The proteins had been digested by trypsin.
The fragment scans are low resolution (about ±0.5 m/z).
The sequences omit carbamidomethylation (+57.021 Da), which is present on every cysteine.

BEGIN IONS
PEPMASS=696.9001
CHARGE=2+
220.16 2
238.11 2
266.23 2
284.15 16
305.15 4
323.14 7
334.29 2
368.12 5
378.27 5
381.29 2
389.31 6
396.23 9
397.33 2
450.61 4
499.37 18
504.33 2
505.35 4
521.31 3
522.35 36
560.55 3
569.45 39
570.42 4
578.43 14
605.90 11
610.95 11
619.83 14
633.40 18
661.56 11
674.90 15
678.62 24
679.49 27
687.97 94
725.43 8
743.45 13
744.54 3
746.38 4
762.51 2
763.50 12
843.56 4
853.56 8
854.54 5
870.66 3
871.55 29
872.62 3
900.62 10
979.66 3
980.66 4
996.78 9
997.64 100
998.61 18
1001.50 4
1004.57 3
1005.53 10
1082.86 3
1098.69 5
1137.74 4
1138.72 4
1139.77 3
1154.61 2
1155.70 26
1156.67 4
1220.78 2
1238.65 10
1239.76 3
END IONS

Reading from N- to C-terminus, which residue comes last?
Lysine (K)

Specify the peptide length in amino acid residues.
Number of residues: 13.

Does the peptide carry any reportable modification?
Modified: yes (a heavy SILAC label on K2 and a heavy SILAC label on K13).

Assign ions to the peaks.
- 522.35: y5
- 763.50: y7
- 900.62: y8
- 997.64: y9
- 499.37: y9(2+)
- 1098.69: y10
- 1155.70: y11
- 578.43: y11(2+)
- 238.11: b2
- 396.23: b4
- 743.45: b7
- 871.55: b8
- 1238.65: b12
- 619.83: b12(2+)
- 504.33: y5-H2O
- 505.35: y5-NH3
- 633.40: y6-NH3
- 746.38: y7-NH3
- 979.66: y9-H2O
- 980.66: y9-NH3
- 1137.74: y11-H2O
- 1138.72: y11-NH3
- 569.45: y11-H2O(2+)
- 220.16: b2-H2O
- 378.27: b4-H2O
- 725.43: b7-H2O
- 853.56: b8-H2O
- 1220.78: b12-H2O
- 843.56: a8
- 687.97: precursor-H2O(2+)
- 397.33: b4 iso1
- 744.54: b7 iso1
- 872.62: b8 iso1
- 998.61: y9 iso1
- 1156.67: y11 iso1
- 1239.76: b12 iso1

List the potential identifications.
1) TK(+8.01)GTPHIQPNGVK(+8.01) - confident

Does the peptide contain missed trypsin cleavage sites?
No.